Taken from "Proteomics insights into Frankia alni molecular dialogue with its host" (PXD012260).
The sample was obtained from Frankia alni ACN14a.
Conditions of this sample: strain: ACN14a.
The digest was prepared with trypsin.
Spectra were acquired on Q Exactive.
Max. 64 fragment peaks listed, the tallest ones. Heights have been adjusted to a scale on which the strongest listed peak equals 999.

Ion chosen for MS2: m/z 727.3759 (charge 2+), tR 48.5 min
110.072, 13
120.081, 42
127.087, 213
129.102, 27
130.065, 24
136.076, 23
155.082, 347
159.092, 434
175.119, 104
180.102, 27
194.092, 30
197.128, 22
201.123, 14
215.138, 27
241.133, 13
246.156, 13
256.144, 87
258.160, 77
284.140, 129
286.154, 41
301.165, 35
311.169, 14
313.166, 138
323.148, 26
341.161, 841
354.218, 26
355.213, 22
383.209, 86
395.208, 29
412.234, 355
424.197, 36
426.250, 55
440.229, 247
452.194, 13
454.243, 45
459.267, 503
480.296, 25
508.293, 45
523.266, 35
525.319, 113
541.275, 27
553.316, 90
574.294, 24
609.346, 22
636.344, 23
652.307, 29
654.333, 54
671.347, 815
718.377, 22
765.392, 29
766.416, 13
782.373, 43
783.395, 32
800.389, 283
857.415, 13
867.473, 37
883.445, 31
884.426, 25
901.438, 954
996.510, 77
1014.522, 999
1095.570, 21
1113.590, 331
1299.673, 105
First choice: GPWVLTEPDGGVAR
Certainty: confident
Modified residues: none; Calculated monoisotopic mass: 1452.7361 Da; Precursor error: +0.8 ppm; Backbone bonds with an ion: 10 of 13; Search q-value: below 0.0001; Protein match: Methionine aminopeptidase (map, Q0RRP9); Location: 249-262; Taxon: Frankia alni; Residues whose order the peaks leave open: G1-P2, G10-V12
Fragment ions:
mz,ion
175.119,y1
246.156,y2
459.267,y5
574.294,y6
671.347,y7
800.389,y8
901.438,y9
1014.522,y10
1113.590,y11
1299.673,y12
155.082,b2
341.161,b3
440.229,b4
553.316,b5
782.373,y8-H2O
996.510,y10-H2O
1095.570,y11-H2O
323.148,b3-H2O
765.392,b7-H2O
127.087,a2
313.166,a3
412.234,a4
525.319,a5
718.377,precursor-H2O^2+
197.128,int. LT-H2O
215.138,int. LT
256.144,int. PW-CO
258.160,int. WV-CO
284.140,int. PW
286.154,int. WV
383.209,int. PWV
159.092,imm W